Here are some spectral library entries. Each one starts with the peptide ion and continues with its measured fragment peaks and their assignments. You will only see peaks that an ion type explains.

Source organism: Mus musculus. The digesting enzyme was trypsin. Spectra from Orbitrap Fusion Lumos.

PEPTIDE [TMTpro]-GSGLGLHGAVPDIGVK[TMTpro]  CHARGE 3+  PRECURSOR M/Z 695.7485
• 110.071 52 H immonium
• 185.091 4 internal PD-CO
• 195.087 15 internal HG
• 213.086 12 internal PD
• 266.124 10 internal HGA
• 305.214 22 tag ion
• 362.235 4 b1+
• 365.192 6 internal GLHG
• 383.191 4 internal AVPD
• 451.319 48 y1+
• 506.287 11 b3+
• 550.387 8 y2+
• 591.378 5 a4+
• 607.408 24 y3+
• 619.372 17 b4+
• 676.393 78 b5+
• 720.492 15 y4+
• 761.483 27 a6+
• 789.477 92 b6+
• 835.518 5 y5+
• 898.541 21 a7+
• 926.536 59 b7+
• 932.571 32 y6+
• 955.562 6 a8+
• 965.547 5 b8-H2O+
• 983.557 100 b8+
• 1026.599 14 a9+
• 1054.594 35 b9+
• 1153.663 7 b10+
Posterior probability: 99%

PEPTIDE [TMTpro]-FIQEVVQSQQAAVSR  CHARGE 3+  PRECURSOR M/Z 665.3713
• 120.080 4 F immonium
• 158.092 3 y1-NH3+
• 175.119 11 y1+
• 198.087 3 internal QS-H2O
• 216.097 5 internal QS
• 228.134 4 internal VQ
• 240.097 4 internal QE-H2O
• 242.149 2 internal IQ
• 245.124 6 y2-NH3+
• 258.108 7 internal QE
• 262.150 13 y2+
• 305.214 6 tag ion
• 326.145 3 internal QSQ-H2O
• 344.156 4 internal QSQ
• 361.219 7 y3+
• 424.287 7 a1+
• 432.256 11 y4+
• 452.282 51 b1+
• 503.293 17 y5+
• 537.371 5 a2+
• 565.366 57 b2+
• 614.325 5 y6-NH3+
• 631.351 17 y6+
• 693.424 53 b3+
• 742.383 6 y7-NH3+
• 759.409 15 y7+
• 794.472 12 a4+
• 805.440 3 b4-NH3+
• 822.466 100 b4+
• 828.431 3 y8-H2O+
• 829.417 3 y8-NH3+
• 846.441 49 y8+
• 893.539 5 a5+
• 921.534 31 b5+
• 956.488 10 y9-H2O+
• 957.473 15 y9-NH3+
• 974.498 41 y9+
• 1020.602 10 b6+
• 1056.542 3 y10-NH3+
• 1073.567 28 y10+
• 1172.641 8 y11+
Posterior probability: 99%